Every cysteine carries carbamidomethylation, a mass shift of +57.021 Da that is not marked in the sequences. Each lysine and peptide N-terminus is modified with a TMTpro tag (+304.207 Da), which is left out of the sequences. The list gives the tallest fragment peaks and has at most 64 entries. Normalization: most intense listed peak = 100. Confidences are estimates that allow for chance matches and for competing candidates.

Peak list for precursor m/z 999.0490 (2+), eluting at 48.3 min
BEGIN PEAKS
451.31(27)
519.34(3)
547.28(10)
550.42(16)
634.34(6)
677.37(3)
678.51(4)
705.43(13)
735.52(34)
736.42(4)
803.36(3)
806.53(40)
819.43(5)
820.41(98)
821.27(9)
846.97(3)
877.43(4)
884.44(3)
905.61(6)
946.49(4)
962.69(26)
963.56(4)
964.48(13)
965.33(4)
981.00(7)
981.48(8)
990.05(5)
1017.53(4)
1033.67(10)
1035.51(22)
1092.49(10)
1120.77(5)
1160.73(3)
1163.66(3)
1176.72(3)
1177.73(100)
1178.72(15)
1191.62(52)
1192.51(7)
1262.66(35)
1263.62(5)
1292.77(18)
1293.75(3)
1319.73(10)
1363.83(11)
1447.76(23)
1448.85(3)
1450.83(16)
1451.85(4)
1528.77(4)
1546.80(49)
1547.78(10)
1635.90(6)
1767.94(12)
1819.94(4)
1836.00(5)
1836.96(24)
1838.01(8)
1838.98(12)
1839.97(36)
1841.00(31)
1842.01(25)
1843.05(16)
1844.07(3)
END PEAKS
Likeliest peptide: GGQSAN[+0.9840]GSAGVAGQVK
Confidence: 99%
PTMs: deamidation on N6 | Chemical formula: C71[13C]14H143N21[15N]4O29 | Intensity explained: 79% | Backbone bonds with an ion: 14 of 15 | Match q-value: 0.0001 | From protein: Phosphate-binding protein (KY5_3809, A0A291QBG6) | Organism: Streptomyces formicae | Observed mass: 1996.083 Da | Stretches of unproven order: G2-Q3
Annotated peaks: [(451.31, "y1+"), (519.34, "a3+"), (547.28, "b3+"), (550.42, "y2+"), (634.34, "b4+"), (677.37, "a5+"), (678.51, "y3+"), (705.43, "b5+"), (735.52, "y4+"), (736.42, "y4+ 13C"), (803.36, "b6-NH3+"), (806.53, "y5+"), (820.41, "b6+"), (821.27, "b6+ 13C"), (877.43, "b7+"), (905.61, "y6+"), (946.49, "b8-H2O+"), (962.69, "y7+"), (963.56, "y7+ 13C"), (964.48, "b8+"), (965.33, "b8+ 13C"), (990.05, "p-H2O++"), (1017.53, "b9-H2O+"), (1033.67, "y8+"), (1035.51, "b9+"), (1092.49, "b10+"), (1120.77, "y9+"), (1160.73, "y10-NH3+"), (1163.66, "a11+"), (1177.73, "y10+"), (1178.72, "y10+ 13C"), (1191.62, "b11+"), (1192.51, "b11+ 13C"), (1262.66, "b12+"), (1263.62, "b12+ 13C"), (1292.77, "y11+"), (1293.75, "y11+ 13C"), (1319.73, "b13+"), (1363.83, "y12+"), (1447.76, "b14+"), (1448.85, "b14+ 13C"), (1450.83, "y13+"), (1451.85, "y13+ 13C"), (1528.77, "b15-H2O+"), (1546.80, "b15+"), (1547.78, "b15+ 13C"), (1635.90, "y15+")]

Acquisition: Material from Streptomyces formicae was analysed. Peptides were generated by digestion with trypsin. Setup: Orbitrap Eclipse, CID. MS2 resolution: low (0.5 m/z tolerance).